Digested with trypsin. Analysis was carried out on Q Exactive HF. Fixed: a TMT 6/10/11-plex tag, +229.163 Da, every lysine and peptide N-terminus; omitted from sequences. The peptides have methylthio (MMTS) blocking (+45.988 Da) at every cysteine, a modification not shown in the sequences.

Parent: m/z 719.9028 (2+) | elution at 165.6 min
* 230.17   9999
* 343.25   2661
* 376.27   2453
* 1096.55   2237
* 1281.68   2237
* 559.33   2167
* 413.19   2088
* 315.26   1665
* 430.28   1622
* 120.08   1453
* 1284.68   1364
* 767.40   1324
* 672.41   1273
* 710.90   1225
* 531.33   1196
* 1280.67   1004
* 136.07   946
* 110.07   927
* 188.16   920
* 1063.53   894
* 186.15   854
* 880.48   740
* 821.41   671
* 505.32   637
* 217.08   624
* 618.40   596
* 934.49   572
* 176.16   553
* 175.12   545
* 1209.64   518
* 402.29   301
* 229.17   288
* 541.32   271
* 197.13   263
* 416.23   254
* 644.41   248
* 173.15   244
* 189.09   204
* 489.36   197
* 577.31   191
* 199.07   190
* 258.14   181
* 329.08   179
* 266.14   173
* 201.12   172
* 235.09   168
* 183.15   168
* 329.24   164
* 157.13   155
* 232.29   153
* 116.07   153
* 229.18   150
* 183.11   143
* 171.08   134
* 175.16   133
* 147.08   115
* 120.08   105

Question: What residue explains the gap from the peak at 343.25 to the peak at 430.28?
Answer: A gap of 87.03 fits serine (S), residue mass 87.03.

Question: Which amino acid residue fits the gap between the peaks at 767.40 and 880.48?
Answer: That is a gap of 113.08, so it matches leucine or isoleucine (L/I) (residue mass 113.08).

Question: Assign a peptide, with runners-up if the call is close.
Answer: LSEICIEK [very strong, 99%]

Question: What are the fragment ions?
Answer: internal SE-CO (189.09) | internal SE-H2O (199.07) | internal SE (217.08) | intact tag (230.17) | a1+ (315.26) | b1+ (343.25) | y1+ (376.27) | a2+ (402.29) | b2+ (430.28) | y2+ (505.32) | a3+ (531.33) | b3-H2O+ (541.32) | b3+ (559.33) | y3+ (618.40) | a4+ (644.41) | b4+ (672.41) | precursor-H2O++ (710.90) | y4+ (767.40) | b5+ (821.41) | y5+ (880.48) | b6+ (934.49) | b7+ (1063.53) | y7+ (1096.55)

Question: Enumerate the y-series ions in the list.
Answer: y1, y2, y3, y4, y5 and y7.

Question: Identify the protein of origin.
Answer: E3 ubiquitin-protein ligase listerin (Ltn1, F1M9Q3, Rattus norvegicus), residues 525 to 532.

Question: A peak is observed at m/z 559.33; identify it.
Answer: At m/z 559.33: b3+, corresponding to the first 3 residues (LSE), charge 1+.

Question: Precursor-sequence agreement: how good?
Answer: Error in ppm: -4.6 (calculated m/z 719.9061).